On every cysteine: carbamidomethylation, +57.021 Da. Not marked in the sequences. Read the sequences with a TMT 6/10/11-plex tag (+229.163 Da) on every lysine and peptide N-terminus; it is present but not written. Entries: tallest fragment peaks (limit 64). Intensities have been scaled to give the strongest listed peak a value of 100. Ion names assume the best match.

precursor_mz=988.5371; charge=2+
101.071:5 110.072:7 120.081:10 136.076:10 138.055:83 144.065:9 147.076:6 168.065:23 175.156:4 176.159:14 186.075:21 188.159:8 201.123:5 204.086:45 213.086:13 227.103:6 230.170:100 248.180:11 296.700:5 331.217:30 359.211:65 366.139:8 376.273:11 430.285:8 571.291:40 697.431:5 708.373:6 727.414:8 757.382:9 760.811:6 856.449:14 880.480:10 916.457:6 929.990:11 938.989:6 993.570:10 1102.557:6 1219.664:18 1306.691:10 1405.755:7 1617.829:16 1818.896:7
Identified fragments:
immonium F	120.081
tag ion	230.170
a1	331.217
b1	359.211
b3	571.291
internal PEIK	697.431
b9^2	727.414
b5	757.382
b11^2	856.449
y5	880.480
b12^2	929.990
y6	993.570
y8	1219.664
y9	1306.691
y10	1405.755
y12	1617.829
Proposed sequence: EPDVSPEIKEEFV
Est. probability: 50%
Other contenders: EPDVSPELKEEFV, 50%
Mass alone cannot separate the I and L versions.
Neutral mass: 1975.060 Da

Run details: The sample is from Equus caballus. The sample: material: saliva; mixed conditions: acute abdominal disease and healthy horses with pooled internal standard. For digestion, trypsin was used. The instrument in this experiment was Q Exactive Plus.